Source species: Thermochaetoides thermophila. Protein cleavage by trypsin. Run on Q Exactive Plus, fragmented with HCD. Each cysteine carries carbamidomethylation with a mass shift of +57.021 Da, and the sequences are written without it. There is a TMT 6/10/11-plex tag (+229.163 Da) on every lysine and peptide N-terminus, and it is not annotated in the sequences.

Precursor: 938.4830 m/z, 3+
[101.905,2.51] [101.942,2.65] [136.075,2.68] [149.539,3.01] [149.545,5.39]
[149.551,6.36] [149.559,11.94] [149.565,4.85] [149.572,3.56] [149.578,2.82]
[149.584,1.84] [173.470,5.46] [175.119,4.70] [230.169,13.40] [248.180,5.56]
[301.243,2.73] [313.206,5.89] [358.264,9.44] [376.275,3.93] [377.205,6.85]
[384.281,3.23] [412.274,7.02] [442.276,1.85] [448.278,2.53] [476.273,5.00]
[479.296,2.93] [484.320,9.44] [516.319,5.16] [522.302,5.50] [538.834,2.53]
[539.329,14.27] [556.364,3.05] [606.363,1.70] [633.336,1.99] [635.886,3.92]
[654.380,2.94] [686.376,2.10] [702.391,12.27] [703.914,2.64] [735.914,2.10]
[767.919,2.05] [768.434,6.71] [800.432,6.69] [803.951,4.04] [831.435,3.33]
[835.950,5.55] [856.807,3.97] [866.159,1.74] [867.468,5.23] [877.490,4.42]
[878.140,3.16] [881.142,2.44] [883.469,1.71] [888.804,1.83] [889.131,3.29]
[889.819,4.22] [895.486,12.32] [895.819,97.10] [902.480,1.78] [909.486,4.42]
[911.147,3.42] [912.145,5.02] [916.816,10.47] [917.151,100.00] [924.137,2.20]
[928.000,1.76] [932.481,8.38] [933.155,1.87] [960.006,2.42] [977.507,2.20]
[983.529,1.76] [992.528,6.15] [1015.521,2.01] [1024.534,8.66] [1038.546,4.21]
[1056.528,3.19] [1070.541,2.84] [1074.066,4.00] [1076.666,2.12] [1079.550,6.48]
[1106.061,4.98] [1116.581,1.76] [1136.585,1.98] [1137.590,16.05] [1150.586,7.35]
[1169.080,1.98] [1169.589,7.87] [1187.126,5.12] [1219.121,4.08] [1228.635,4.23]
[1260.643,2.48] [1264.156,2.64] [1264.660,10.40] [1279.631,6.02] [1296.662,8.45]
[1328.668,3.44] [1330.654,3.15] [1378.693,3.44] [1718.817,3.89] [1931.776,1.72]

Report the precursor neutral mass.
Computed: 2812.427 Da. Method: (m/z − 1.00728) × 3.

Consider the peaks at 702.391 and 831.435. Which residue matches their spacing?
The step is 129.044; glutamate (E) has residue mass 129.043 and matches it.

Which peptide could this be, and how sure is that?
M(+15.99)VPTKPM(+15.99)CVEAFTEYPPLGR, very high

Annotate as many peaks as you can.
175.119 (y1), 442.276 (y4), 539.329 (y5), 702.391 (y6), 831.435 (y7), 932.481 (y8), 1079.550 (y9), 1150.586 (y10), 1279.631 (y11), 1378.693 (y12), 1070.541 (y16++), 1169.589 (y18++), 1219.121 (y19++), 377.205 (b1), 476.273 (b2), 516.319 (b5++), 767.919 (b9++), 1056.528 (b14++), 522.302 (y5-NH3), 1718.817 (y15-CH4SO), 1038.546 (y16-CH4SO++), 1137.590 (y18-CH4SO++), 1187.126 (y19-CH4SO++), 412.274 (b2-CH4SO), 448.278 (a2), 917.151 (parent-CH4SO+++), 136.075 (imm(Y)), 230.169 (cleaved tag)

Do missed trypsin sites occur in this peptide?
Missed cleavages: none.